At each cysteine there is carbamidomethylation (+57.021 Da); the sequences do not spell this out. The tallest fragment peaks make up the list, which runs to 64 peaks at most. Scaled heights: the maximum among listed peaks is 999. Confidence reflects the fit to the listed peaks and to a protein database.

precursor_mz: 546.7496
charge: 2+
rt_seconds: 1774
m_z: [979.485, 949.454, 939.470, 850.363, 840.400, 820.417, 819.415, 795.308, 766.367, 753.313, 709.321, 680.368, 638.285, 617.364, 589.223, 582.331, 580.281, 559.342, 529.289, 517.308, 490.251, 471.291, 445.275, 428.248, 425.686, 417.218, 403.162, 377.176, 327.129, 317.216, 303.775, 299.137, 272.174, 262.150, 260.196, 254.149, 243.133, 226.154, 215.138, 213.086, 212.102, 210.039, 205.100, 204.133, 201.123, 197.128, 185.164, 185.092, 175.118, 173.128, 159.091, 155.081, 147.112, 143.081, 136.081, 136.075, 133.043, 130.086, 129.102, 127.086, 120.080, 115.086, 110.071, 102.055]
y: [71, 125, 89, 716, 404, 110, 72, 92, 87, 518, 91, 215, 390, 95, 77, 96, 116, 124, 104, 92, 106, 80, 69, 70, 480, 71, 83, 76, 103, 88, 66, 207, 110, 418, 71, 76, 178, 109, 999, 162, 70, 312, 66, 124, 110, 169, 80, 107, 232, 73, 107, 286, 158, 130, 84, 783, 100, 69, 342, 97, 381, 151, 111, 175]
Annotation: a1 at 102.055 | imm. F at 120.080 | y1 at 175.118 | a2 at 215.138 | b2 at 243.133 | y2 at 262.150 | internal PDN at 327.129 | y3 at 377.176 | y7++ at 425.686 | internal PDNFD at 589.223 | y5 at 638.285 | y6 at 753.313 | y7 at 850.363
ID: EIPDNFDSR, confident, 99%
Mods: none; Elemental formula: C46H69N13O18; Monoisotopic mass: 1091.4884 Da; Precursor mass error: -3.4 ppm; Explained intensity: 41%; Bond coverage: 6 of 8

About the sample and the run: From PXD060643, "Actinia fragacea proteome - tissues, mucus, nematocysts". Material from Actinia fragacea was analysed. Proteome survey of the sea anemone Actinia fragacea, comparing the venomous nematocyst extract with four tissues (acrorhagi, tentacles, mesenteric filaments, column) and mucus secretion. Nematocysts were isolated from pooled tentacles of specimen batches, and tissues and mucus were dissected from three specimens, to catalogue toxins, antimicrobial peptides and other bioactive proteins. The digest was prepared with trypsin. Data were collected with HCD fragmentation on Q Exactive HF.